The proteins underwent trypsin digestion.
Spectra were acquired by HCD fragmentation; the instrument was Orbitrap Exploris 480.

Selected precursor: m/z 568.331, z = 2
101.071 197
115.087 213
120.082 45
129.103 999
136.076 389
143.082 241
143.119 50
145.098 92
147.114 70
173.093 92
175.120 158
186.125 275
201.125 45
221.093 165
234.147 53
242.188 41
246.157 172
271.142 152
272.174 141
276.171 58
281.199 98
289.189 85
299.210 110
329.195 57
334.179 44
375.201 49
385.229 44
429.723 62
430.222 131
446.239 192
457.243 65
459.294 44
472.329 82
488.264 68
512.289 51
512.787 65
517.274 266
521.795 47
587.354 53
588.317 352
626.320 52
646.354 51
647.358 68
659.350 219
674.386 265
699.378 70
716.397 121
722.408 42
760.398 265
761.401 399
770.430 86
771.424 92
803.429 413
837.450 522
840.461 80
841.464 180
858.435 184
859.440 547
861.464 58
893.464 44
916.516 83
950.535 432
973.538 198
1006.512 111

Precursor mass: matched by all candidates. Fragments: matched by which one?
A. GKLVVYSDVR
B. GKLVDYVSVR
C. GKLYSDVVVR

GKLYSDVVVR, candidate C.

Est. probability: 0.99
Fragment ions: 175.12 = y1, 472.33 = y4, 587.35 = y5, 674.39 = y6, 837.45 = y7, 950.54 = y8, 186.13 = b2, 299.21 = b3, 281.20 = b3-H2O, 136.08 = Y immonium
Another precursor seems to contribute: AAQIKEQAVTAAAAEAR/3 at m/z 566.98, with 143.08 = b2, 246.16 = y2, 271.14 = b3, 375.20 = y3, 446.24 = y4, 517.27 = y5, 588.32 = y6, 659.35 = y7, 760.40 = y8, 840.46 = b8